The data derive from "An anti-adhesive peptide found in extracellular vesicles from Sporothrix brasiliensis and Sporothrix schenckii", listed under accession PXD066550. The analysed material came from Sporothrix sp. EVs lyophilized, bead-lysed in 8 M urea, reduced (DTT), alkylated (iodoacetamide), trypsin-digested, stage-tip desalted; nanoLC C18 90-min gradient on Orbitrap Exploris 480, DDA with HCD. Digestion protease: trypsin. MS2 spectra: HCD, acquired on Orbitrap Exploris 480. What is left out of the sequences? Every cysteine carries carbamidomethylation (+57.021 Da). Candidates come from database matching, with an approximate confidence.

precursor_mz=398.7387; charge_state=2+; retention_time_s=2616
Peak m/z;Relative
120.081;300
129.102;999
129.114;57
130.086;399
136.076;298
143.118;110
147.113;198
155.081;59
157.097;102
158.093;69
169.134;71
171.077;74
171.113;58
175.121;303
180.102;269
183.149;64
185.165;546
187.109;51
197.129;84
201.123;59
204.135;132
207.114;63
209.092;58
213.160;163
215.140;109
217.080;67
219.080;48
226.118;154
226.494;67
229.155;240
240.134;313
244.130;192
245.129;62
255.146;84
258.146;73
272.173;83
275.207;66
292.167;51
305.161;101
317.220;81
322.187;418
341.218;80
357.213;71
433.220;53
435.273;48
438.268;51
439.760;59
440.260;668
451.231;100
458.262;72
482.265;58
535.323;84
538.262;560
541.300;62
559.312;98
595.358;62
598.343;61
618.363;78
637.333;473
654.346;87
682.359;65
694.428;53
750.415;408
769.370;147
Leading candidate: (carb)-TLVPAPR
Reliability: 85%
Chemical formula: C35H61N11O10
Share of listed intensity explained: 17%
Bonds covered: 4 of 6
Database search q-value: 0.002
Neutral mass: 795.463 Da
Assignments: y4 (440.260), b2-18 (240.134), y1 (175.121), y2-17 (255.146), y2 (272.173), b2 (258.146), b3 (357.213), y1-17 (158.093), immonium R (129.114)